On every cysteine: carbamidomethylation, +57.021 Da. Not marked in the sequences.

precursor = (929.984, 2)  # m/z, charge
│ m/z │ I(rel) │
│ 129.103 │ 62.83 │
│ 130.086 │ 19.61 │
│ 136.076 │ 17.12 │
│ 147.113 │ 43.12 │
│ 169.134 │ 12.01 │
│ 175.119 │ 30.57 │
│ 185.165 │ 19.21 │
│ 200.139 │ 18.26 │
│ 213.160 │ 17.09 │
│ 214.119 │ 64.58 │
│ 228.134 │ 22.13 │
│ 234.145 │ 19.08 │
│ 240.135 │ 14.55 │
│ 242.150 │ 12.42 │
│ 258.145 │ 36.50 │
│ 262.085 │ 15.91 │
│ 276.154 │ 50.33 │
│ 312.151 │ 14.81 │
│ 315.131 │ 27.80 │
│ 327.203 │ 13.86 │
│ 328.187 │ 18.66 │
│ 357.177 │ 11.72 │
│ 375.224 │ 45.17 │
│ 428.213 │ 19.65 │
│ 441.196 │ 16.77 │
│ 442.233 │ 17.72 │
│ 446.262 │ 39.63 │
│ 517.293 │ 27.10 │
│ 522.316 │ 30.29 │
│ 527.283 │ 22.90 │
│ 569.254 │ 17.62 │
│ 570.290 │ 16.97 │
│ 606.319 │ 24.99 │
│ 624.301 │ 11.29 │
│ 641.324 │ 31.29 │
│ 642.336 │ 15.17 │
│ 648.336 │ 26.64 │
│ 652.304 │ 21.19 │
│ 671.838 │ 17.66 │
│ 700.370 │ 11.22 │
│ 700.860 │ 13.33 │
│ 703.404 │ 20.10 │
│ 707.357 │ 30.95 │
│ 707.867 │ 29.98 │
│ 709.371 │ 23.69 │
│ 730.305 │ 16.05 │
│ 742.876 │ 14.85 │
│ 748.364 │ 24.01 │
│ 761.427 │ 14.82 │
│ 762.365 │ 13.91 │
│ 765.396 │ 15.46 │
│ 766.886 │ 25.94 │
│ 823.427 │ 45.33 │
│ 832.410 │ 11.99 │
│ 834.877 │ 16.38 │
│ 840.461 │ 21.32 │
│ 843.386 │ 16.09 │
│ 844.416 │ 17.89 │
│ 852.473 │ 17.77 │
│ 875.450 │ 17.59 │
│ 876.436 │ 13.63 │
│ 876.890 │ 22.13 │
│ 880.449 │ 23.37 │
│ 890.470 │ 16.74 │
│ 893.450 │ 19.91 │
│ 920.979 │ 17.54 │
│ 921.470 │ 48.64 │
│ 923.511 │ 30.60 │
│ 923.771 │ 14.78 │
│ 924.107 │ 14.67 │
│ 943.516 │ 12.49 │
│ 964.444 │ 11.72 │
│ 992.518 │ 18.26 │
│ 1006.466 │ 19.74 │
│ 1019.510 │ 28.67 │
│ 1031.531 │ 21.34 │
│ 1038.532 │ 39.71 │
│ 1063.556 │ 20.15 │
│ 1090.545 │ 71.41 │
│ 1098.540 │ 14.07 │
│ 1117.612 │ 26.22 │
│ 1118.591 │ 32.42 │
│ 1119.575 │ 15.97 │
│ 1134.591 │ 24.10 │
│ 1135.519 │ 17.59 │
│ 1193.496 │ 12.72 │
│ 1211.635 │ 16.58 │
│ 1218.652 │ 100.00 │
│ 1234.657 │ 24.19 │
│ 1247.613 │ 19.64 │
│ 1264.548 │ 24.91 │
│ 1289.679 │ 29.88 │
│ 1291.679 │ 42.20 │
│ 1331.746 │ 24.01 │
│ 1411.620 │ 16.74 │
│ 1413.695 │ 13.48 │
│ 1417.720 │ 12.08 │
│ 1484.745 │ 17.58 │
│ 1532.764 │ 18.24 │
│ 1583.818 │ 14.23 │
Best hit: VNIDQAKAEELMAAVEK
Est. probability: 0.99
Elemental formula: C79H135N21O28S
Cleavages seen: 16 of 16
Precursor neutral mass: 1857.953 Da
Residues whose order the peaks leave open: none
Fragment assignments: 129.103 = y1-H2O, 130.086 = y1-NH3, 147.113 = y1, 200.139 = int. AK, 214.119 = b2, 228.134 = int. NI, 242.150 = int. AAV, 258.145 = y2-H2O, 276.154 = y2, 315.131 = int. DQA, 327.203 = b3, 357.177 = int. IDQ, 375.224 = y3, 428.213 = int. IDQA, 442.233 = b4, 446.262 = y4, 517.293 = y5, 570.290 = b5, 606.319 = b11^2+, 624.301 = b6-NH3, 641.324 = b6, 648.336 = y6, 671.838 = b12^2+, 700.370 = y13-H2O^2+, 700.860 = y13-NH3^2+, 707.357 = b13^2+, 709.371 = y13^2+, 742.876 = b14^2+, 761.427 = y7, 766.886 = y14^2+, 823.427 = y15^2+, 840.461 = b8, 880.449 = y16^2+, 890.470 = y8, 920.979 = precursor-H2O^2+, 921.470 = precursor-NH3^2+, 1019.510 = y9, 1090.545 = y10, 1098.540 = b10, 1211.635 = b11, 1218.652 = y11, 1289.679 = y12, 1413.695 = b13, 1484.745 = b14, 1532.764 = y14, 1583.818 = b15

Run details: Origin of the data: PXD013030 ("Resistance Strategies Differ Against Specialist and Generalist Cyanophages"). Recorded for this sample: organism: Synechococcus; treatment: cyanophage infection. Protein cleavage by trypsin. The spectra come from Q Exactive, and fragmentation was by HCD.